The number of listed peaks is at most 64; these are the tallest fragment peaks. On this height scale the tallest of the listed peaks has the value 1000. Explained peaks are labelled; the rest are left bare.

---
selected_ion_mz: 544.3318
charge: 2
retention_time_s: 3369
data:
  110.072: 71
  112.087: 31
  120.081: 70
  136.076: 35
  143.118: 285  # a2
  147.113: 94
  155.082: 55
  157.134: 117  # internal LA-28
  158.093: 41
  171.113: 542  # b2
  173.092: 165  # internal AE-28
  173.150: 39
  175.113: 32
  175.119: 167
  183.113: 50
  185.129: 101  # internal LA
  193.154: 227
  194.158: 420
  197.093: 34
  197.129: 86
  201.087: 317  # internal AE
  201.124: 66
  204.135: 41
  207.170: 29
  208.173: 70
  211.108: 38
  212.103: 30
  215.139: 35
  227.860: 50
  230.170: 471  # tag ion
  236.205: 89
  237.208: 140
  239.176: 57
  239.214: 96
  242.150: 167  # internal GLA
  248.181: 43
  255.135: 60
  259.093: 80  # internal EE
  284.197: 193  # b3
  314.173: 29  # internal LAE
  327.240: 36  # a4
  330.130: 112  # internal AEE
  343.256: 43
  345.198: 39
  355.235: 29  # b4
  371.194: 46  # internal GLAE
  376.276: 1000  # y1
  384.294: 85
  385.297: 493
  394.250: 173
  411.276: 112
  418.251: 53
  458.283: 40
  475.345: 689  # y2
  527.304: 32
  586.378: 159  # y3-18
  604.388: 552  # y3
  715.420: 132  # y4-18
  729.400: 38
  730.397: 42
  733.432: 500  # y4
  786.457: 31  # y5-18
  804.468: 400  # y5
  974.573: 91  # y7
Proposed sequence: IGLAEEVK[TMT6plex] (confident, 99%)
Intensity explained: 64%
Cleavages seen: 7 of 7
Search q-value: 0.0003
Protein match: Acetyl-CoA carboxylase, isoform A (Acc, A1Z784)
Residues: 1855-1862
Taxon: Drosophila melanogaster
Order not fixed by the main ion series: none

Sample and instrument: The sample under study is from Drosophila melanogaster. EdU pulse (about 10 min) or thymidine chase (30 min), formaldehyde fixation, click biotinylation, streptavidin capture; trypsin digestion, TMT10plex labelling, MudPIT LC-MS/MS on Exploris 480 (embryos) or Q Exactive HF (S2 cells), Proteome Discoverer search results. Recorded for this sample: extract: iPOND streptavidin pull-down of EdU-labelled nascent chromatin; multiplexed conditions: EdU pulse and thymidine chase replicates. Protease for the digest: trypsin. Spectra were acquired by HCD fragmentation.